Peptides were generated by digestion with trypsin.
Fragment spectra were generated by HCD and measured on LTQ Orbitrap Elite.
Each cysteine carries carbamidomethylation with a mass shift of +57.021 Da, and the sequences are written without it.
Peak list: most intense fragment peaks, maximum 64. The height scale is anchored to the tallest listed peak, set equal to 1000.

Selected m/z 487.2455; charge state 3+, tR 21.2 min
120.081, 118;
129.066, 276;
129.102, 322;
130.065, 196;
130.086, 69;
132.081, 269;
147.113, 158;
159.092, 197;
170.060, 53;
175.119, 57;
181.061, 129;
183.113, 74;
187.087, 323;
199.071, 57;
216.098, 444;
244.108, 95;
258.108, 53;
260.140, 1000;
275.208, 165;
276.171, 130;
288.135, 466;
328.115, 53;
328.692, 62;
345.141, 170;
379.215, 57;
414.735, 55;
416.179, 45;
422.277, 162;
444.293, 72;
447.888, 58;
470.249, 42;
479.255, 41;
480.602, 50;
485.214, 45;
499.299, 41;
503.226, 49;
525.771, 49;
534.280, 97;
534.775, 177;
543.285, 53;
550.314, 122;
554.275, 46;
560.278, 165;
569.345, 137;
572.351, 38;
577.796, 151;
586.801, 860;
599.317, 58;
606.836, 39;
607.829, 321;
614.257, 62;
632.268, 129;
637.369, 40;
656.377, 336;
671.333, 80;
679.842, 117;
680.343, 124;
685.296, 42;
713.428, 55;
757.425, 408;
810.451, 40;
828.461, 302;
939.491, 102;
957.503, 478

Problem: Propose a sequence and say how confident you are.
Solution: TWSQEATSFFKK (confidence 0.99)

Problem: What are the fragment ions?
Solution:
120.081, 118 immonium F;
129.066, 276 ?;
129.102, 322 y1-H2O;
130.065, 196 ?;
130.086, 69 y1-NH3;
132.081, 269 ?;
147.113, 158 y1;
159.092, 197 immonium W;
170.060, 53 ?;
175.119, 57 ?;
181.061, 129 ?;
183.113, 74 ?;
187.087, 323 ?;
199.071, 57 ?;
216.098, 444 int(SQ);
244.108, 95 ?;
258.108, 53 int(QE);
260.140, 1000 a2;
275.208, 165 y2;
276.171, 130 int(FK);
288.135, 466 b2;
328.115, 53 ?;
328.692, 62 y5^2;
345.141, 170 int(SQE);
379.215, 57 y6^2;
414.735, 55 y7^2;
416.179, 45 int(SQEA);
422.277, 162 y3;
444.293, 72 ?;
447.888, 58 ?;
470.249, 42 y8-H2O^2;
479.255, 41 y8^2;
480.602, 50 ?;
485.214, 45 b4-H2O;
499.299, 41 ?;
503.226, 49 b4;
525.771, 49 ?;
534.280, 97 y9-H2O^2;
534.775, 177 y9-NH3^2;
543.285, 53 y9^2;
550.314, 122 ?;
554.275, 46 ?;
560.278, 165 ?;
569.345, 137 y4;
572.351, 38 ?;
577.796, 151 y10-H2O^2;
586.801, 860 y10^2;
599.317, 58 ?;
606.836, 39 ?;
607.829, 321 ?;
614.257, 62 b5-H2O;
632.268, 129 b5;
637.369, 40 ?;
656.377, 336 y5;
671.333, 80 y11-NH3^2;
679.842, 117 y11^2;
680.343, 124 y11^2 iso1;
685.296, 42 b6-H2O;
713.428, 55 ?;
757.425, 408 y6;
810.451, 40 y7-H2O;
828.461, 302 y7;
939.491, 102 y8-H2O;
957.503, 478 y8

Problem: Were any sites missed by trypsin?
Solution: After K11; 1 in total.

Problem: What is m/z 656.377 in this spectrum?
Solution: At m/z 656.377 the ion is y5, which denotes the last 5 residues (SFFKK), charge 1+.

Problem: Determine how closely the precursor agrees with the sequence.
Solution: A theoretical m/z of 487.2454 puts the error at +0.2 ppm.